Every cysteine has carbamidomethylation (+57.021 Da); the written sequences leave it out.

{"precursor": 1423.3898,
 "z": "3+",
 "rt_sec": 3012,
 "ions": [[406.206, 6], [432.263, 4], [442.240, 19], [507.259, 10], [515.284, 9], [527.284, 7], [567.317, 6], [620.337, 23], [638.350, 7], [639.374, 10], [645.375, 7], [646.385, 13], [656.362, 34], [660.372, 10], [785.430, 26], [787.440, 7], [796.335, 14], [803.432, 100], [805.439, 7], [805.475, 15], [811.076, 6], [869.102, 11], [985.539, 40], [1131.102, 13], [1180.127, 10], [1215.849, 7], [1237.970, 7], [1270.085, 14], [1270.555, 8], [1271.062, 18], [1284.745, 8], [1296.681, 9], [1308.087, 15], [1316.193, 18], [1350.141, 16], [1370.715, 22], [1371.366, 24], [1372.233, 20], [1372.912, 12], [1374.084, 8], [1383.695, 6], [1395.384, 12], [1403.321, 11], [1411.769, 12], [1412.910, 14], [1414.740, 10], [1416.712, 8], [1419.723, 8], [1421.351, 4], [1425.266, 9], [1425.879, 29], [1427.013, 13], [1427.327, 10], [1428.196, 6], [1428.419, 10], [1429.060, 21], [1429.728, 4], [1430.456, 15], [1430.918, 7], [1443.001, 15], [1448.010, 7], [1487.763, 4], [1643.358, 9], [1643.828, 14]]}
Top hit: SAPSVTLFPPSTEELSTNKATVVCLIN(+0.98)DFYPGSVNVVWK - 20% or SAPSVTLFPPSTEELSTNKATVVCLINDFYPGSVNVVWK selected as M+1 - 15% or SAPSVTLFPPSTEELSTN(+0.98)KATVVCLINDFYPGSVNVVWK - 10%
Measured neutral mass: 4267.148 Da
Peak labels (best match):
432.263	y3+
645.375	y5+
985.539	y9+
656.362	b7+
803.432	b8+
1643.828	b16+
1372.233	b26++
1429.728	b27++
638.350	b7-H2O+
785.430	b8-H2O+

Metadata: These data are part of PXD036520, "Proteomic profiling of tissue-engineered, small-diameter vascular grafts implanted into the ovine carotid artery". The analysed material came from Ovis aries. The proteins underwent trypsin digestion. Acquired on timsTOF Pro.